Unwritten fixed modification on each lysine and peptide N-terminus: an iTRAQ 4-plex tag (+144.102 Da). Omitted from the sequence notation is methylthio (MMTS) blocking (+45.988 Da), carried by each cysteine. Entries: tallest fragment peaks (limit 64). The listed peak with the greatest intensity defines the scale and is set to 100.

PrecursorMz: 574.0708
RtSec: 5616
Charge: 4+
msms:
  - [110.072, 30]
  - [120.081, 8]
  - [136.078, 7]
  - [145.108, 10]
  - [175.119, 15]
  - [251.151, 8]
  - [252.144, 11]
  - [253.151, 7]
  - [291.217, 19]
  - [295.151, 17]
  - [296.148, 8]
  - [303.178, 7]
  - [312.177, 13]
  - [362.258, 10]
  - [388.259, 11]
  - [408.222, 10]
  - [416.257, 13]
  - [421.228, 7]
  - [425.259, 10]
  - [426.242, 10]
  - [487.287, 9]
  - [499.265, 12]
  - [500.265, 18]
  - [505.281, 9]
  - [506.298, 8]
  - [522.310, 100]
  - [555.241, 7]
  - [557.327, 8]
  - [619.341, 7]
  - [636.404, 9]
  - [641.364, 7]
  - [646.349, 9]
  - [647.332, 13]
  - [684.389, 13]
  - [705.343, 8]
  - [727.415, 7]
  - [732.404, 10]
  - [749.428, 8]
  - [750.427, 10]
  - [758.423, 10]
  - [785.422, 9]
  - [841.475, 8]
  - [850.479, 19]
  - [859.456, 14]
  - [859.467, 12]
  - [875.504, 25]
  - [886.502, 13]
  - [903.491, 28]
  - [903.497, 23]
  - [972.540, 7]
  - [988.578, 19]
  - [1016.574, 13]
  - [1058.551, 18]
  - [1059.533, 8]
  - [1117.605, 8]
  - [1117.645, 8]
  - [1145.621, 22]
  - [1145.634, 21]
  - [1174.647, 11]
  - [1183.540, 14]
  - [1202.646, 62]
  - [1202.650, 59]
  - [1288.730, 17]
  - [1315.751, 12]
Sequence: SALRETTIEGIQTNIPLHR, 0.99
Modified residues: only the fixed ones; Elemental formula: C96[13C]3H169N30[15N]O31; Theoretical neutral mass: 2292.2672 Da; Precursor mass error: -5.7 ppm; Share of listed intensity explained: 49%; Backbone bonds with an ion: 13 of 18; Measured neutral mass: 2292.254 Da; Residues whose order the peaks leave open: S1-A2, R4-T7, N14-I15
Ion assignments: [(110.072, "imm H"), (145.108, "cleaved tag"), (175.119, "y1+"), (251.151, "internal LH"), (253.151, "y4-NH3++"), (295.151, "y2-NH3+"), (303.178, "b2+"), (312.177, "y2+"), (416.257, "b3+"), (425.259, "y3+"), (505.281, "y4-NH3+"), (522.310, "y4+"), (684.389, "b5-NH3+"), (732.404, "y6-NH3+"), (749.428, "y6+"), (785.422, "b6-NH3+"), (850.479, "y7+"), (875.504, "a7+"), (886.502, "b15++"), (903.497, "b7+"), (1016.574, "b8+"), (1145.634, "b9+"), (1174.647, "a10+"), (1202.650, "b10+"), (1315.751, "b11+")]

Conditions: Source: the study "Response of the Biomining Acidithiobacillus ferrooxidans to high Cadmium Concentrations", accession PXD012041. organism=Acidithiobacillus ferrooxidans ATCC 53993. The protease here was trypsin. Acquisition was done on TripleTOF 5600.